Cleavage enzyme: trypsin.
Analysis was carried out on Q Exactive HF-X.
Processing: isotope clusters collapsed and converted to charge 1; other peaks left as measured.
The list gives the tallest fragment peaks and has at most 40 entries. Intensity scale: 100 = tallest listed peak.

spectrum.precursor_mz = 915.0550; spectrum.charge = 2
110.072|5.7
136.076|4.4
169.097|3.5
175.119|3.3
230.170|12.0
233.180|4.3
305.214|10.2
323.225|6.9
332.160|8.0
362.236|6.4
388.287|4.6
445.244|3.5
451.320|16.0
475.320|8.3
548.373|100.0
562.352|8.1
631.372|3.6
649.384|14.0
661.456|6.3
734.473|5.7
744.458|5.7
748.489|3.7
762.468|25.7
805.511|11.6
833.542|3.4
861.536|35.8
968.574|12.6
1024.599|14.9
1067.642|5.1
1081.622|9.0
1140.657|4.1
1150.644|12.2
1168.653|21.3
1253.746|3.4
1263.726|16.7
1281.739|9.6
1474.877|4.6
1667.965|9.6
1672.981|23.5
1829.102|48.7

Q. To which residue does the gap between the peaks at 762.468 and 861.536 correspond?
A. They sit 99.068 apart, and that matches valine (V) (residue mass 99.068).

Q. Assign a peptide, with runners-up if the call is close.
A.
1. [TMTpro]-GLSSLVYGSIPK[TMTpro]: 99%

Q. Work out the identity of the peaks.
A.
136.076	Imm-Y
305.214	cleaved tag
362.236	b1
451.320	y1
475.320	b2
548.373	y2
562.352	b3
631.372	b4-H2O
649.384	b4
661.456	y3
734.473	a5
744.458	b5-H2O
748.489	y4
762.468	b5
805.511	y5
833.542	a6
861.536	b6
968.574	y6
1024.599	b7
1067.642	y7
1081.622	b8
1140.657	a9
1150.644	b9-H2O
1168.653	b9
1253.746	a10
1263.726	b10-H2O
1281.739	b10
1829.102	precursor

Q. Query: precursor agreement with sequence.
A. Theoretical m/z 915.0550; mass error 0.0 ppm.

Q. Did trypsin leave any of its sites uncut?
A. Count: 0.